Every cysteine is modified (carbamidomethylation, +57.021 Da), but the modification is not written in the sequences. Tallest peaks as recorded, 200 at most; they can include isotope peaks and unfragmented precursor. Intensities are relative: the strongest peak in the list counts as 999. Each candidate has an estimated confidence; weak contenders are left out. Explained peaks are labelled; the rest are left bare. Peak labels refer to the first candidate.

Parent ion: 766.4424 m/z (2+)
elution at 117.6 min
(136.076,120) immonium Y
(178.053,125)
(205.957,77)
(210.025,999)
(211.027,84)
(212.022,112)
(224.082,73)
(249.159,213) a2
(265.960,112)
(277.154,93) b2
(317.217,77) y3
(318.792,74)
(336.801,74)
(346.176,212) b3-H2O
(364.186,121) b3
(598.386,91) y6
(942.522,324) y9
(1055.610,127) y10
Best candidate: IYSLITENPAIAVK, probability 90%
Precursor error: +2.9 ppm
Share of listed intensity explained: 44%
Backbone bonds with an ion: 6 of 13
Order taken from the database: I1-Y2, T6-N8, P9-I11, A12-K14

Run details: Species in the dataset: Leishmania tarentolae and Trypanosoma cruzi strain CL Brener. Proteins were proteolysed with trypsin. Instrument | Q Exactive.